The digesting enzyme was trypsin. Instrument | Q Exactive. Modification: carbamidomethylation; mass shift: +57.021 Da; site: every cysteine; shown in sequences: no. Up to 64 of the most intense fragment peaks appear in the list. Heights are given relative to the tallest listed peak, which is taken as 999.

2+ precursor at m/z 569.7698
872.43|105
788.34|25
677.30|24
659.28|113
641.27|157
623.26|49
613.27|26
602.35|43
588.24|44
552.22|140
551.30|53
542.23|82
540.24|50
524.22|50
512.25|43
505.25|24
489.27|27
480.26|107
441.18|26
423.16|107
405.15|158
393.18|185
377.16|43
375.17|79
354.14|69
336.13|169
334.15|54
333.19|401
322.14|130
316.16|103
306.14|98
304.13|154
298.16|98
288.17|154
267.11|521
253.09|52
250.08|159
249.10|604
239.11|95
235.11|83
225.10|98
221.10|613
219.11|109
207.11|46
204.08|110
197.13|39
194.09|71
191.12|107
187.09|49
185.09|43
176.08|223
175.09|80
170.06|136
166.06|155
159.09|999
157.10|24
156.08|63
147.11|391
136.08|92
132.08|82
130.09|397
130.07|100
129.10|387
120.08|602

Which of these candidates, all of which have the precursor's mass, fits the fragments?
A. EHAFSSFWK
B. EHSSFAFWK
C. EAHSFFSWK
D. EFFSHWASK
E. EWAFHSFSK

Best fit: B

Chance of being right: 99%
Fragment ions: 147.11 (y1) | 333.19 (y2) | 480.26 (y3) | 551.30 (y4) | 872.43 (y7) | 505.25 (y8(2+)) | 267.11 (b2) | 354.14 (b3) | 441.18 (b4) | 588.24 (b5) | 659.28 (b6) | 129.10 (y1-18) | 130.09 (y1-17) | 316.16 (y2-17) | 249.10 (b2-18) | 336.13 (b3-18) | 423.16 (b4-18) | 641.27 (b6-18) | 788.34 (b7-18) | 239.11 (a2) | 191.12 (int. FA-28) | 207.11 (int. SF-28) | 219.11 (int. FA) | 225.10 (int. HS) | 235.11 (int. SF) | 304.13 (int. SSF-18) | 322.14 (int. SSF) | 334.15 (int. FW) | 393.18 (int. SSFA) | 120.08 (imm F) | 159.09 (imm W)